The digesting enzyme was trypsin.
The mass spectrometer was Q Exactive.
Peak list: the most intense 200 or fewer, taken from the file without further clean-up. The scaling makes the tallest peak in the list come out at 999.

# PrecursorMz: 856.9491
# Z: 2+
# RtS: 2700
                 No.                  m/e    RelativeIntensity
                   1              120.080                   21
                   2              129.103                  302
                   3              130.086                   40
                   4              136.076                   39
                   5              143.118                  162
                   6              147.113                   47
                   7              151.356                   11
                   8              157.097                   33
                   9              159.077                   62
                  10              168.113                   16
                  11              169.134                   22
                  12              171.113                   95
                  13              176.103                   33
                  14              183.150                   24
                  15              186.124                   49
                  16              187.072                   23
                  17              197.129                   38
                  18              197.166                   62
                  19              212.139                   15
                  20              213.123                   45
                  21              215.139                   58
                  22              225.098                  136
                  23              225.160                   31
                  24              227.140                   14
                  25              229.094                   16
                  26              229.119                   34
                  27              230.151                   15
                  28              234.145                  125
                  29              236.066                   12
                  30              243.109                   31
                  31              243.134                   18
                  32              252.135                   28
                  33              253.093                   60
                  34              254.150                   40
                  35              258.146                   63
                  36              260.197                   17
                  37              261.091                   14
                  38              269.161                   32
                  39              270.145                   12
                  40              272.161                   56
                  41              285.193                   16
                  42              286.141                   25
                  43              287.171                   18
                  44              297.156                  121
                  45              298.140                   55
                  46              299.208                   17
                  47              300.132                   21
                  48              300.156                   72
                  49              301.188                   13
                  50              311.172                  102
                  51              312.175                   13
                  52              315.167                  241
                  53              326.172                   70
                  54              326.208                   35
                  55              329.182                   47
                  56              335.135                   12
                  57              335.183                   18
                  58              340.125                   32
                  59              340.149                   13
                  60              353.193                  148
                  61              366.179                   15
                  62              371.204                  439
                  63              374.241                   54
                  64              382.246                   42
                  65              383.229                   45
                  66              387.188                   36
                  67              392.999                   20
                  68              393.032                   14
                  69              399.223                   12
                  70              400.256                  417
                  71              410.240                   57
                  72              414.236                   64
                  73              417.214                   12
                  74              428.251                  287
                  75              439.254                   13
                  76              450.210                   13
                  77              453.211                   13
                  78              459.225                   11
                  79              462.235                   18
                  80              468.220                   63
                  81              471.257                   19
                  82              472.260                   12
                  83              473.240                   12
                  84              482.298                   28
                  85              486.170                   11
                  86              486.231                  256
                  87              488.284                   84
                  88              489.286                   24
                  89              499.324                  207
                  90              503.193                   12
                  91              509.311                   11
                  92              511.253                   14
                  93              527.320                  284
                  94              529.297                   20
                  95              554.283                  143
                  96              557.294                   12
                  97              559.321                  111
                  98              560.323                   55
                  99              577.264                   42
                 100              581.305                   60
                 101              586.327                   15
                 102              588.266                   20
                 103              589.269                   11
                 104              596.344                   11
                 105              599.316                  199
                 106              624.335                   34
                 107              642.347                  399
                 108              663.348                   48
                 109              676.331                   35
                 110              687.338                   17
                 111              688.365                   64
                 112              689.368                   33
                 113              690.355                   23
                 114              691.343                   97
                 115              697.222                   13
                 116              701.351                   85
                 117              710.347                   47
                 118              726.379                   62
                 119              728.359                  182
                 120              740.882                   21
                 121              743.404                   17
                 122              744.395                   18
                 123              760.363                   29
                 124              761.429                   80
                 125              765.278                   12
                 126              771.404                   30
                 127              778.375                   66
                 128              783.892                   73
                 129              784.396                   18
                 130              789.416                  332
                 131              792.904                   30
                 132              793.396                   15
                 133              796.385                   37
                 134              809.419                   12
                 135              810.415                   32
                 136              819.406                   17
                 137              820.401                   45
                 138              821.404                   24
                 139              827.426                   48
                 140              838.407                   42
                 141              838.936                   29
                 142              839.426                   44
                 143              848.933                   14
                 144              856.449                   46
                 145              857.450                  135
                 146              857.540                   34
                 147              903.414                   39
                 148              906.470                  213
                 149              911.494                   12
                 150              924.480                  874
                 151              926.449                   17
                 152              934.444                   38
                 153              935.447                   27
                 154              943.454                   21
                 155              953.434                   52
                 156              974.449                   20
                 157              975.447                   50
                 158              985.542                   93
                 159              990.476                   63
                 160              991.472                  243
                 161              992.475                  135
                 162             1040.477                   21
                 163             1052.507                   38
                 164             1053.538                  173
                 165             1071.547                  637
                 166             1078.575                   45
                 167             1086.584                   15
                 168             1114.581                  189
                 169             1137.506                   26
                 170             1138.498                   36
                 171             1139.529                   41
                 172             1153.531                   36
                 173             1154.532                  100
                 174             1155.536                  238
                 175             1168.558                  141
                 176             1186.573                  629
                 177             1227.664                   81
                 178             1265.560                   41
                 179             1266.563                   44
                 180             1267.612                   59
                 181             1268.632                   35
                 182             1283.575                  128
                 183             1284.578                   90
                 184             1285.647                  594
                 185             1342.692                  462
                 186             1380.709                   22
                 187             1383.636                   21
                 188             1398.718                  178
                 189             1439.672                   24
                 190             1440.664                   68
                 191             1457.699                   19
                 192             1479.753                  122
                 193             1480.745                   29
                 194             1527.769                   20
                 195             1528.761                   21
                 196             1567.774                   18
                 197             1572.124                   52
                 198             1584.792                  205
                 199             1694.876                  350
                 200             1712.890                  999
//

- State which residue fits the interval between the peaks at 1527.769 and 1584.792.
  The gap is 57.023, which matches glycine (G), residue mass 57.021.

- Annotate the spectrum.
  147.113 y1; 234.145 y2; 371.204 y3; 486.231 y4; 599.316 y5; 728.359 y6; 827.426 y7; 924.480 y8; 1071.547 y9; 1186.573 y10; 1285.647 y11; 1398.718 y12; 1527.769 y13; 1584.792 y14; 792.904 y14^2; 186.124 b2; 315.167 b3; 428.251 b4; 527.320 b5; 642.347 b6; 789.416 b7; 985.542 b9; 1114.581 b10; 1227.664 b11; 1342.692 b12; 1479.753 b13; 783.892 b14^2; 129.103 y1-H2O; 130.086 y1-NH3; 353.193 y3-H2O; 468.220 y4-H2O; 581.305 y5-H2O; 710.347 y6-H2O; 809.419 y7-H2O; 906.470 y8-H2O; 1053.538 y9-H2O; 1168.558 y10-H2O; 1380.709 y12-H2O; 1567.774 y14-NH3; 168.113 b2-H2O; 297.156 b3-H2O; 298.140 b3-NH3; 410.240 b4-H2O; 509.311 b5-H2O; 624.335 b6-H2O; 771.404 b7-H2O; 287.171 a3; 400.256 a4; 499.324 a5; 1086.584 a10; 1712.890 precursor; 159.077 internal GE-CO; 169.134 internal PV-CO; 187.072 internal GE; 197.129 internal PV; 215.139 internal EI-CO; 225.098 internal HS; 229.119 internal VE; 243.134 internal EI; 253.093 internal DH; 300.156 internal GEI; 326.172 internal PVE; 340.125 internal DHS; 366.179 internal IDH; 399.223 internal GEIV; 439.254 internal PVEI; 453.211 internal IDHS; 459.225 internal VDFP; 473.240 internal FPVE; 554.283 internal PVEID; 691.343 internal PVEIDH; 120.080 imm F; 784.396 b14^2+i; 1480.745 b13+i; 1528.761 y13+i

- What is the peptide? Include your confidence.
  KGEIVDFPVEIDHSK
Confidence: 0.99
Other contenders: nothing close

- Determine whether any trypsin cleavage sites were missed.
  Number missed: 1, directly after K1.

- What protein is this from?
  Electron transfer flavoprotein subunit alpha (etfA, A0A0B7GWC8, Treponema phagedenis), residues 178 to 192.

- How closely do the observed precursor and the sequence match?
  That is an error of +3.2 ppm, since the calculated m/z is 856.9463.

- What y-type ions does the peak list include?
  y1, y2, y3, y4, y5, y6, y7, y8, y9, y10, y11, y12, y13 and y14.